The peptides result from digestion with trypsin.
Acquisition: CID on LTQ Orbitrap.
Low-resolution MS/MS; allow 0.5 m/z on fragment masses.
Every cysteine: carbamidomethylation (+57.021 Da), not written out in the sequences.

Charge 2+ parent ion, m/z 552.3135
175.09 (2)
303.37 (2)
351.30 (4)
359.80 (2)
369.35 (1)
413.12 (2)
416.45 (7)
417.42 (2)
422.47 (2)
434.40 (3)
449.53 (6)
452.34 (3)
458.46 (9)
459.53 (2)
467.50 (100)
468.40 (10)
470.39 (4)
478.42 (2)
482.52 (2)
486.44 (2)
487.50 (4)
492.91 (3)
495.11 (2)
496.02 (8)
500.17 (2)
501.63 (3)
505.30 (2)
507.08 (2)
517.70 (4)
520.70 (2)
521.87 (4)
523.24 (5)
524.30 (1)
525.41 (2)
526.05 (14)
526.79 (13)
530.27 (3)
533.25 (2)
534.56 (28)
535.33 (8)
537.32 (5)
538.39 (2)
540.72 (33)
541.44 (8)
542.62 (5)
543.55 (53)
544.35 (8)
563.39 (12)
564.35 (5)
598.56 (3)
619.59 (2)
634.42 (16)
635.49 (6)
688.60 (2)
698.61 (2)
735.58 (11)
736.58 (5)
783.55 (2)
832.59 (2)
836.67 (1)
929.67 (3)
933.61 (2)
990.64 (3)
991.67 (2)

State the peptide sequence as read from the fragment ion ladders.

Neutral precursor mass: 1102.612 Da, from m/z 552.3135 at charge 2+.

y ladder (C-terminus first), start = water + proton (19.018):
y ion 416.45: +397.43 = a gap (residues unknown)
y ion 563.39: +146.94 = F
y ion 634.42: +71.03 = A
y ion 735.58: +101.16 = T
y ion 933.61: +198.03 = maybe P + T, or V + V; order not shown
y ion 990.64: +57.03 = G
Last y -> MH+ (whole peptide): 112.98 = L/I

For the b series, read from the N-terminus and start from a proton (1.007):
b ion 470.39: +469.38 = a gap (residues unknown)
b ion 541.44: +71.05 = A
b ion 929.67: +388.23 = a gap (residues unknown)
Difference between MH+ less water and the last b ion: 155.94 = R

Given the precursor mass, the b ion at 929.67 and the y ion at 416.45 break bonds that are 241.49 apart: maybe K/Q + L/I; order not shown

So far the sequence reads LG{198.03}TAF{241.49}R, with masses in place of the unread parts. Each L may be isoleucine.

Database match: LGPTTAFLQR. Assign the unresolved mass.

198.03 = PT (calculated 198.100)
241.49 = LQ (calculated 241.143)
Peptide mass: 1102.613 Da (calculated).

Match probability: 99%
Peak identities: 351.30 is b4-H2O, 416.45 is y3, 417.42 is y3 M+1, 452.34 is b5-H2O, 458.46 is y8-H2O 2+, 467.50 is y8 2+, 470.39 is b5, 496.02 is y9 2+, 541.44 is b6, 543.55 is p-H2O 2+, 563.39 is y4, 564.35 is y4 M+1, 634.42 is y5, 635.49 is y5 M+1, 735.58 is y6, 736.58 is y6 M+1, 929.67 is b9, 933.61 is y8, 990.64 is y9, 991.67 is y9 M+1